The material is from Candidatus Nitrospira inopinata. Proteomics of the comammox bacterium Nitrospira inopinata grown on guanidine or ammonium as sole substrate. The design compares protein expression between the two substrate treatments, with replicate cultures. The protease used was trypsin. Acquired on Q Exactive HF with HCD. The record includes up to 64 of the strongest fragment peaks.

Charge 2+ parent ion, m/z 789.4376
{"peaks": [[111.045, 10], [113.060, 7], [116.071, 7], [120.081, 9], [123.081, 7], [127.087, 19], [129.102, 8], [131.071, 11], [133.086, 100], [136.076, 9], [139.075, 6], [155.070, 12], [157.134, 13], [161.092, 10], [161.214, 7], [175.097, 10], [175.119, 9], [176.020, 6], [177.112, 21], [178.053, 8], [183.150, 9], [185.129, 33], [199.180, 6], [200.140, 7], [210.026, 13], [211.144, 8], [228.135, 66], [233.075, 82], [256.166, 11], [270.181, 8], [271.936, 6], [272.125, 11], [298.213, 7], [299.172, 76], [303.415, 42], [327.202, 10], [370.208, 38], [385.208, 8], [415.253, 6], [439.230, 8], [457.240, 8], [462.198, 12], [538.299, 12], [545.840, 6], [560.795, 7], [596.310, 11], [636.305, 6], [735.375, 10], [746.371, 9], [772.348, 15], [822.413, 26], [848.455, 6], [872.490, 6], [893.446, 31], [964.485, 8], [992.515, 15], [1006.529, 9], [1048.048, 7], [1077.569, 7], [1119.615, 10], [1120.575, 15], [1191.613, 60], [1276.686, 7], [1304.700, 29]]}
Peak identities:
161.092  y_2
200.140  a_2
228.135  b_2
256.166  y_3-H2O
298.213  internal ALL
299.172  b_3
370.208  b_4
439.230  b_5-H2O
457.240  b_5
538.299  b_6-H2O
560.795  b_11^2
596.310  b_12^2
893.446  b_9
992.515  b_10
1120.575  b_11
1191.613  b_12
1304.700  b_13
Suggested sequence: (+43.01)-ALAASVEAHVQALLAA, 0.90
Mods: carbamylation on the N-terminus
Formula: C69H116N20O22
Calculated monoisotopic mass: 1576.8573 Da
Mass error: +2.1 ppm
Cleavages seen: 10 of 15
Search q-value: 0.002
Organism: Candidatus Nitrospira
Stretches of unproven order: A1-L2, V6-H9